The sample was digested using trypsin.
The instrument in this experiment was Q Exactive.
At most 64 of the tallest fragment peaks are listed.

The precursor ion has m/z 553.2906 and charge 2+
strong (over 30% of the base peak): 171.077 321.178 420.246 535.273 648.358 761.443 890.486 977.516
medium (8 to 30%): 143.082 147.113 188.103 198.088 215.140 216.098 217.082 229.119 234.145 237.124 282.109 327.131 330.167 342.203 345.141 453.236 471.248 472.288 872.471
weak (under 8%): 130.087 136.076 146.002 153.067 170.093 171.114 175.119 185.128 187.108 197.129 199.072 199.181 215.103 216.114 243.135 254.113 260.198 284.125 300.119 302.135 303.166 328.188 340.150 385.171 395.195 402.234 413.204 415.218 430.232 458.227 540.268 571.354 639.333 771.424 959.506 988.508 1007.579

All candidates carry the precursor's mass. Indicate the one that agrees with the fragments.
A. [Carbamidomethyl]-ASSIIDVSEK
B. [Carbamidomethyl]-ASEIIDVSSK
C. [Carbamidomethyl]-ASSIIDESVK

Candidate B.

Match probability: 0.85
Fragment matches: 130.087 = y1-NH3; 147.113 = y1; 187.108 = int VS; 188.103 = a2; 198.088 = b2-H2O; 199.072 = int SE-H2O; 215.103 = int DV; 215.140 = int EI-CO; 216.098 = b2; 217.082 = int SE; 229.119 = int ID; 234.145 = y2; 243.135 = int EI; 284.125 = int DVS-H2O; 302.135 = int DVS; 303.166 = y3-H2O; 321.178 = y3; 327.131 = b3-H2O; 328.188 = int IDV; 330.167 = int SEI; 342.203 = int IID; 345.141 = b3; 402.234 = y4-H2O; 415.218 = int IDVS; 420.246 = y4; 430.232 = a4; 458.227 = b4; 471.248 = int EIID; 535.273 = y5; 648.358 = y6; 761.443 = y7; 872.471 = y8-H2O; 890.486 = y8; 959.506 = y9-H2O; 977.516 = y9